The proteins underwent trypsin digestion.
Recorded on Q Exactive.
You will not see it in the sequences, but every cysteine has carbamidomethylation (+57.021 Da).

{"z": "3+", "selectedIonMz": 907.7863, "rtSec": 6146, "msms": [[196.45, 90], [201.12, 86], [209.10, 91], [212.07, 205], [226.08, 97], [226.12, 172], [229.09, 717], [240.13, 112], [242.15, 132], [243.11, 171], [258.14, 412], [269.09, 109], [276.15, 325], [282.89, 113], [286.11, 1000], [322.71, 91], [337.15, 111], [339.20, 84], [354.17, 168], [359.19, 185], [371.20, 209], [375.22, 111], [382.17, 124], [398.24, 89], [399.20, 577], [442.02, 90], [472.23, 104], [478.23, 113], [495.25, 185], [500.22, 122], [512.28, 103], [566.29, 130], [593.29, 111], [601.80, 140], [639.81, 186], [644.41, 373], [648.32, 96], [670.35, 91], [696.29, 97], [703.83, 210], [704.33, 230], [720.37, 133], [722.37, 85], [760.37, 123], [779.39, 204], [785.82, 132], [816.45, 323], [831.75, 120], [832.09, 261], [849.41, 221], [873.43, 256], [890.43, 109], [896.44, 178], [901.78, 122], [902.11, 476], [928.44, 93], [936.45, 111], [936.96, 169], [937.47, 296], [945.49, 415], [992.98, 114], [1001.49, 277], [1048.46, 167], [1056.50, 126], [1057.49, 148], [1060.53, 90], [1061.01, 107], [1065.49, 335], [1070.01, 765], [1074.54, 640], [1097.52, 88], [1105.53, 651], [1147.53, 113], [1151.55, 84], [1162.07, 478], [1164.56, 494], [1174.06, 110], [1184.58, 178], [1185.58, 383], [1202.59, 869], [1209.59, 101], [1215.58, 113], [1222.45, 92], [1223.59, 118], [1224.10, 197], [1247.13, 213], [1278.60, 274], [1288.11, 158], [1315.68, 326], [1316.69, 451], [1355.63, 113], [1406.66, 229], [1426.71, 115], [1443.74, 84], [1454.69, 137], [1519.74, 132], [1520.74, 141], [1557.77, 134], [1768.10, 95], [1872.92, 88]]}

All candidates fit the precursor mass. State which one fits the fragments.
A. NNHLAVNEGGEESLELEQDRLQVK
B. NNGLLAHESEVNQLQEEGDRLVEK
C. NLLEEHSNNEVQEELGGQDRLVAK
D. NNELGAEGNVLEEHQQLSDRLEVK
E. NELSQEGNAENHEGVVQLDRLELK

B. Matched ions (b and y): 3 for A, 39 for B, 2 for C, 7 for D and 1 for E.

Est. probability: 99%
Explained peaks:
mz,ion
209.10,internal AH
212.07,b2-NH3
229.09,b2
242.15,internal QL
243.11,internal NQ
258.14,y2-H2O
269.09,b3-NH3
276.15,y2
286.11,b3
322.71,y5 2+
371.20,a4
375.22,y3
382.17,b4-NH3
398.24,internal NGLL
399.20,b4
495.25,b5-NH3
512.28,b5
566.29,b6-NH3
593.29,y10-NH3 2+
601.80,y10 2+
639.81,b12 2+
644.41,y5
703.83,b13 2+
704.33,b13 2+ iso1
720.37,b7
722.37,y12 2+
760.37,b14 2+
779.39,y13 2+
816.45,y7
831.75,y22 3+
832.09,y22 3+ iso1
849.41,b8
901.78,parent-H2O 3+
902.11,parent-NH3 3+
936.45,b9
936.96,y16 2+
937.47,y16 2+ iso1
945.49,y8
992.98,y17-NH3 2+
1001.49,y17 2+
1048.46,b10-NH3
1061.01,y18-H2O 2+
1065.49,b10
1070.01,y18 2+
1074.54,y9
1105.53,y19 2+
1147.53,b11-NH3
1162.07,y20 2+
1164.56,b11
1174.06,b21 2+
1184.58,y10-H2O
1185.58,y10-NH3
1202.59,y10
1223.59,b22 2+
1224.10,b22 2+ iso1
1247.13,y22 2+
1278.60,b12
1288.11,b23 2+
1315.68,y11
1316.69,y11 iso1
1406.66,b13
1426.71,y12-NH3
1443.74,y12
1519.74,b14
1520.74,b14 iso1
1557.77,y13
1872.92,y16